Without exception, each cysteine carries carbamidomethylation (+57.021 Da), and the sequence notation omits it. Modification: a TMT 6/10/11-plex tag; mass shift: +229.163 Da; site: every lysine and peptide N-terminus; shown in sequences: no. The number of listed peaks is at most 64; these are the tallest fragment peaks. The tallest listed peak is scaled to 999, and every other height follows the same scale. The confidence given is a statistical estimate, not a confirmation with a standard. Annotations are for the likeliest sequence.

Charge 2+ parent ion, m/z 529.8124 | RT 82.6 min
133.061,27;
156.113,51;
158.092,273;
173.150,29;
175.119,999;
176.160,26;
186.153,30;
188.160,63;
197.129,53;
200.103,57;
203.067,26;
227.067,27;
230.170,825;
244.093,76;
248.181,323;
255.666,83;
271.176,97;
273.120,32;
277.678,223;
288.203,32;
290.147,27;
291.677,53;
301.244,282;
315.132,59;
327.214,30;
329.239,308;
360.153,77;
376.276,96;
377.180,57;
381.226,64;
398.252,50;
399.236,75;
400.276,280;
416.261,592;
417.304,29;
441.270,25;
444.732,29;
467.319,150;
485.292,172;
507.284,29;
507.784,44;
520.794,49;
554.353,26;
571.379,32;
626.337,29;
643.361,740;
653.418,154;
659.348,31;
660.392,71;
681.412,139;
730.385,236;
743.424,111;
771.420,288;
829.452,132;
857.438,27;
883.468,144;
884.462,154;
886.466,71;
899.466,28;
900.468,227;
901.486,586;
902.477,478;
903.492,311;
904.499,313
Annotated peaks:
y(1) 175.119
cleaved tag 230.170
b(4) 643.361
y(3) 416.261
b(1) 329.239
b(5) 771.420
a(1) 301.244
b(2) 400.276
y(1)-NH3 158.092
y(6) 730.385
a(5) 743.424
y(2)-NH3 271.176
internal QD 244.093
y(3)-NH3 399.236
internal AQD 315.132
internal AQ 200.103
y(3)-H2O 398.252
y(2) 288.203
y(5) 659.348
b(4)-NH3 626.337
Peptide: VAQDQLR (95%)
Precursor neutral mass: 1057.610 Da

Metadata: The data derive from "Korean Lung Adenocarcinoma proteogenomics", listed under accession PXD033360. Sample from Homo sapiens. Sample details: material: lung tissue; clinical group: never-smoker lung adenocarcinoma without EGFR or ALK alteration; extract: tryptic peptides, high-pH reversed-phase fraction, global proteome; fraction: 5. Proteins were subjected to digestion with trypsin. Precursors were fragmented using HCD; instrument: Q Exactive.